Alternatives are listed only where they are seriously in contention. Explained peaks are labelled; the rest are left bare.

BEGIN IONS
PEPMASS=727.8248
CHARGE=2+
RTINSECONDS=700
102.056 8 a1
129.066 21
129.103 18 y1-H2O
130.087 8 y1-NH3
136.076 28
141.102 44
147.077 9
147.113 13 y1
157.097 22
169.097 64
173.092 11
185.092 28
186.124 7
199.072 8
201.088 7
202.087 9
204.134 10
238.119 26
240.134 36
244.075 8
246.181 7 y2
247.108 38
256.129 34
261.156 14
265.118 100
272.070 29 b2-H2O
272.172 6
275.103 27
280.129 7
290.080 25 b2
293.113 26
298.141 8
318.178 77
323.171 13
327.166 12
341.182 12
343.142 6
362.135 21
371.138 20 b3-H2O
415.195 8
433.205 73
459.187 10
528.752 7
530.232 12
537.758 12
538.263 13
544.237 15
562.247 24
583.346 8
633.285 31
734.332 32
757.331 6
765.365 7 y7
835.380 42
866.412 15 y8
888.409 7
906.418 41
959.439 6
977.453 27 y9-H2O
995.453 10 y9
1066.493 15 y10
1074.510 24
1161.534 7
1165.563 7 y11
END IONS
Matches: {"EC[+57.0215]VAETSSSEEVK": 0.90}
Modifications: carbamidomethylation on C2; Elemental formula: C57H95N15O27S; Theoretical neutral mass: 1453.6243 Da; Share of listed intensity explained: 16%; Bonds covered: 7 of 12; From protein: Ribosome receptor lysine/proline rich domain-containing protein (KTN1, A0ABI7YP03); Protein positions: 1081-1093; Neutral mass: 1453.635 Da

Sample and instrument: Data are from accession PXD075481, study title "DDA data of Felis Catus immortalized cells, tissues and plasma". Organism: Felis catus. Experimental condition: material: brain tissue; health: healthy. Proteolytic enzyme: trypsin. Setup: Q Exactive HF, HCD.